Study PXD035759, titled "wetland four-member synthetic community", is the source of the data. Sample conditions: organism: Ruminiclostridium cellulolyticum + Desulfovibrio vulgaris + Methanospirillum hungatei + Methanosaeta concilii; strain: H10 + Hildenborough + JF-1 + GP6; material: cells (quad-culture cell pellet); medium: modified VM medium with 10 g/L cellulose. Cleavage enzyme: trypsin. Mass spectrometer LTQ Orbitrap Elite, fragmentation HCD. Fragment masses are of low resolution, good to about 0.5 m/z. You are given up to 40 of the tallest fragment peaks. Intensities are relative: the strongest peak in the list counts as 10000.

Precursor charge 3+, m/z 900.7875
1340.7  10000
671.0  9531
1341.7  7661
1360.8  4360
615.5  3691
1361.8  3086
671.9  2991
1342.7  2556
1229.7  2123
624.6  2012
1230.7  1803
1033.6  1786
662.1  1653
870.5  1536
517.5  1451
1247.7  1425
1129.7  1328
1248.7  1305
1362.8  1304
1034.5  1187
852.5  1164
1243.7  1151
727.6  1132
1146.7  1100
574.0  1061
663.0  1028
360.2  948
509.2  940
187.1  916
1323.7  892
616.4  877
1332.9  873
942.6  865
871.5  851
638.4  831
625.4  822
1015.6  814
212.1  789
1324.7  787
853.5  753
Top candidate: DVNVNRTAYLTLPNGGYTLESSTSK (confidence 0.99)
Modified residues: none
Calculated mass: 2699.3402 Da
Backbone bonds with an ion: 11 of 24
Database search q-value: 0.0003
Source protein: Ig-like, group 2 (Ccel_3406, B8I1Q9)
Location: 616-640
Protein's organism: Ruminiclostridium cellulolyticum
Order taken from the database: D1-A8, N14-G16, T18-L19, S22-K25
What each peak is:
1340.7  10000 y(13)
671.0  9531 y(13)++
1341.7  7661 y(13) M+1
1360.8  4360 b(12)
615.5  3691 b(11)-H2O++
1361.8  3086 b(12) M+1
671.9  2991 ?
1342.7  2556 ?
1229.7  2123 b(11)-H2O
624.6  2012 b(11)++
1230.7  1803 ?
1033.6  1786 b(9)
662.1  1653 y(13)-H2O++
870.5  1536 b(8)
517.5  1451 b(9)++
1247.7  1425 b(11)
1129.7  1328 y(11) or b(10)-NH3
1248.7  1305 b(11) M+1
1362.8  1304 ?
1034.5  1187 b(9) M+1
852.5  1164 y(8)
1243.7  1151 y(12)
727.6  1132 y(14)++
1146.7  1100 b(10)
574.0  1061 b(10)++
663.0  1028 ?
360.2  948 ?
509.2  940 y(5)
187.1  916 a(2)
1323.7  892 ?
616.4  877 ?
1332.9  873 ?
942.6  865 y(18)-H2O++
871.5  851 b(8) M+1
638.4  831 y(6)
625.4  822 ?
1015.6  814 y(9)
212.1  789 y(4)++
1324.7  787 ?
853.5  753 ?